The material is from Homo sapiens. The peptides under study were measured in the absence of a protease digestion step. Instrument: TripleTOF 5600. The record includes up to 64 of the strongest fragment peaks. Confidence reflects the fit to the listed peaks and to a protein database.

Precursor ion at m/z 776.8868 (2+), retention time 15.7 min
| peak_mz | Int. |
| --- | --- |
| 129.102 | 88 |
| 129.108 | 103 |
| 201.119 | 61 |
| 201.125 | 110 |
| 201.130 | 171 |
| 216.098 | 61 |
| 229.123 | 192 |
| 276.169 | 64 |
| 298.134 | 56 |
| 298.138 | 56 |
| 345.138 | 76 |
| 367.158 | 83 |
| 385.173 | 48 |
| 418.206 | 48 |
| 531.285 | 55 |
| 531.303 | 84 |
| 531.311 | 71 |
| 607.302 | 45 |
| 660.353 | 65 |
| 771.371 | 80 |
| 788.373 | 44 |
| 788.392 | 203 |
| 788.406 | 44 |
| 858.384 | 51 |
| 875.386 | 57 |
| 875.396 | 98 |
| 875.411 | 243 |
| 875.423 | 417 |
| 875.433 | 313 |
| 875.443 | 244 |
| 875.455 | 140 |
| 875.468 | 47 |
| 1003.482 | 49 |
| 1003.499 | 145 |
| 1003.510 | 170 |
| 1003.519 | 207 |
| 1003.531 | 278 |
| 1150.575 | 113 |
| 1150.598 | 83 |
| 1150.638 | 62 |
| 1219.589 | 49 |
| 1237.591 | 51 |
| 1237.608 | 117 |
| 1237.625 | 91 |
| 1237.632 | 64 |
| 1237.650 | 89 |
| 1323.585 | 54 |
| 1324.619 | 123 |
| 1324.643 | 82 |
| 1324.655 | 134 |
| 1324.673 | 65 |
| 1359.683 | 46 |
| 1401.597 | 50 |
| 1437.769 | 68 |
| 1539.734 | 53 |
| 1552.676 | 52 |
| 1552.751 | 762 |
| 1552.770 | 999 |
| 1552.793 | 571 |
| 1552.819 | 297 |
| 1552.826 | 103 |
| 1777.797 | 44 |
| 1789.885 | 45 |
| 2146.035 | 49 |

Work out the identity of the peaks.
418.206 y3
531.285 y4
788.392 y6
875.423 y7
1003.519 y8
1237.625 y10
1324.655 y11
771.371 y6-NH3
298.138 b3-H2O
385.173 b4-H2O
201.125 a2
1552.770 prec

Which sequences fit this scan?
  DLSSFKSQELNER | 99%

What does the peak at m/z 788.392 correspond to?
m/z 788.392 is due to y6, that is, the last 6 residues (QELNER), charge 1+.

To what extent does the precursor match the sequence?
The theoretical m/z is 776.8837, which gives an error of +4.0 ppm.